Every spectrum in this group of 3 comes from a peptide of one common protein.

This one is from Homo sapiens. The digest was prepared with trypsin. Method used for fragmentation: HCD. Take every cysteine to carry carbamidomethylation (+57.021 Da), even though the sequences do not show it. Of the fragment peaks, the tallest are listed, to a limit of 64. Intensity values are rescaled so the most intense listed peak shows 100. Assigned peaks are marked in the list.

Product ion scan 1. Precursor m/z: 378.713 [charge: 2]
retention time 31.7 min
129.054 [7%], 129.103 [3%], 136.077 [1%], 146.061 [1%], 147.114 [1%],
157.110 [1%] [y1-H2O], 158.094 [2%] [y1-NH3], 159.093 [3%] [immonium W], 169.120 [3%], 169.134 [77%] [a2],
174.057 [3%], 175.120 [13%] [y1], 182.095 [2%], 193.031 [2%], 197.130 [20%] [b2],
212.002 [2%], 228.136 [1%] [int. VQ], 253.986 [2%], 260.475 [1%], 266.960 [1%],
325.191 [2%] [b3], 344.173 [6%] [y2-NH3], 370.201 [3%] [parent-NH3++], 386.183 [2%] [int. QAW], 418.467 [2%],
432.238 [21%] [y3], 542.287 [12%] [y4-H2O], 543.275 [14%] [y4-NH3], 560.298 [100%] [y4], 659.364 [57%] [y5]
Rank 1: PVQAWR
Assignment confidence: 0.90

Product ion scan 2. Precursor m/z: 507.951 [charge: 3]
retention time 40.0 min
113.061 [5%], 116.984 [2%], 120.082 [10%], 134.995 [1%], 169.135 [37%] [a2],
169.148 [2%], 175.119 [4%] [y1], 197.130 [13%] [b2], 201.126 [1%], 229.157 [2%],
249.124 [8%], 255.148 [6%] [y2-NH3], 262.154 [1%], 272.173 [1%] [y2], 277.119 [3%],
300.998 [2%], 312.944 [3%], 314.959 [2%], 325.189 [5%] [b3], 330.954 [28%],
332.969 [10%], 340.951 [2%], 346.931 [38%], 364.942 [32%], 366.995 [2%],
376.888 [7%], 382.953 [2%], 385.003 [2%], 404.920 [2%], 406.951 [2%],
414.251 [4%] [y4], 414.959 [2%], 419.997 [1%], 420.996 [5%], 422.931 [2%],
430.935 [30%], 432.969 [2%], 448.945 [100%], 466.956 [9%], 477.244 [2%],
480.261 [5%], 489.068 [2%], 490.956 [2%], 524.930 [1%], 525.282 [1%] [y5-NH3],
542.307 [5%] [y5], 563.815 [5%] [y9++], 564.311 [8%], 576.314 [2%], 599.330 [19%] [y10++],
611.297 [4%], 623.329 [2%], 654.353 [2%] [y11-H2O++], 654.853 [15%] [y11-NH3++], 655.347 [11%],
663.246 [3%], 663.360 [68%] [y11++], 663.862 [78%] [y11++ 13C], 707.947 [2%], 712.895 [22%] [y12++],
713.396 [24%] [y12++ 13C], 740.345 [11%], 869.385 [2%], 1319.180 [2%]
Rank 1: PVQAWRELQAAPR
Assignment confidence: 0.99

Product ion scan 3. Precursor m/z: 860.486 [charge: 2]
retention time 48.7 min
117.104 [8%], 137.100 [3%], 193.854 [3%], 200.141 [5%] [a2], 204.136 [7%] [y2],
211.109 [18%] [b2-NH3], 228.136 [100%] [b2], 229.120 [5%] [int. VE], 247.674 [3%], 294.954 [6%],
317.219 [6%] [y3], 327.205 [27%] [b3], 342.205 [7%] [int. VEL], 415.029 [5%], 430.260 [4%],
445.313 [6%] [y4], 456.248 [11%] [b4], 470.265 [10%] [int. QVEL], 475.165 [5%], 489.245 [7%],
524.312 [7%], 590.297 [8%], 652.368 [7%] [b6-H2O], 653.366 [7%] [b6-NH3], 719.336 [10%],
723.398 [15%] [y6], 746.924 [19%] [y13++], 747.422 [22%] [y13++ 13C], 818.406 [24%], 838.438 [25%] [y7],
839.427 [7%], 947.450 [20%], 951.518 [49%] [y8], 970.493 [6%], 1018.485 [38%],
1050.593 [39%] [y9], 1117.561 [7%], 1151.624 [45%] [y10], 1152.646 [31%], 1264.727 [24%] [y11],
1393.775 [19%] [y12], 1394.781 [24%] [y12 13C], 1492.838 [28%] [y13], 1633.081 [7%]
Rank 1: VQVELTVLDYDKLGK
Assignment confidence: 0.99

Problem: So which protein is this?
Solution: Synaptotagmin-5 (SYT5, O00445).

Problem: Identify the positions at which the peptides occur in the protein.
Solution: PVQAWR (222-227), PVQAWRELQAAPR (222-234), VQVELTVLDYDKLGK (322-336).

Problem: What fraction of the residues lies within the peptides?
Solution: Residues covered: 28; residues in the protein: 386; coverage: 7%.